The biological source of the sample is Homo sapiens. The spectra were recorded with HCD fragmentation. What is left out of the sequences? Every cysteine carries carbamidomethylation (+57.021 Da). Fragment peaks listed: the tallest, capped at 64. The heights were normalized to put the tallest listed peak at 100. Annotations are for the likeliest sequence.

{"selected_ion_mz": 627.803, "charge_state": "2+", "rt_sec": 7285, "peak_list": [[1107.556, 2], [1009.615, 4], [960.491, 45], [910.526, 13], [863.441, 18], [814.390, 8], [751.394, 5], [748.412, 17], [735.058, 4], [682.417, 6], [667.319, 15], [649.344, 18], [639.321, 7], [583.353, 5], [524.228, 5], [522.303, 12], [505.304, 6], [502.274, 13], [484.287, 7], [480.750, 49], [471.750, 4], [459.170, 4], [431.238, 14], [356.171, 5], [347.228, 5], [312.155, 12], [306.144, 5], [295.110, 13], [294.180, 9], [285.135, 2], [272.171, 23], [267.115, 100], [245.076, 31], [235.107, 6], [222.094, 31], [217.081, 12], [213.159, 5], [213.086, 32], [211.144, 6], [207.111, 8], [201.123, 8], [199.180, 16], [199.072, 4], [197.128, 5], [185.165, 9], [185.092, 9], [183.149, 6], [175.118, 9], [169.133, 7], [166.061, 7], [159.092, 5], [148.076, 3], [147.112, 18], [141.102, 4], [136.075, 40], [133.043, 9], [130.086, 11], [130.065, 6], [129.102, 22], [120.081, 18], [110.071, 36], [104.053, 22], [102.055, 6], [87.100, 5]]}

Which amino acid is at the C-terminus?
That is lysine (K).

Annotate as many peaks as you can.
{"y1": 147.11, "y2": 294.18, "y3": 431.24, "y4": 502.27, "y5": 649.34, "y6": 748.41, "y7": 863.44, "y8": 960.49, "y8++": 480.75, "b2": 295.11, "y1-H2O": 129.10, "y1-NH3": 130.09, "a2": 267.12, "internal PD-CO": 185.09, "internal PD": 213.09, "internal HF": 285.14, "internal PDV": 312.16, "internal FAH": 356.17, "internal PDVFAH": 667.32, "imm(M)": 104.05, "imm(H)": 110.07, "imm(F)": 120.08, "imm(Y)": 136.08}

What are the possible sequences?
MYPDVFAHFK [99%]

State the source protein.
Pyruvate carboxylase, mitochondrial (PC, P11498), residues 1012 to 1021.

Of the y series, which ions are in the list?
y1, y2, y3, y4, y5, y6, y7 and y8.

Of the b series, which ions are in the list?
b2.

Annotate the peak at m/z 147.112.
At m/z 147.112: y1, corresponding to the last residue (K), charge 1+.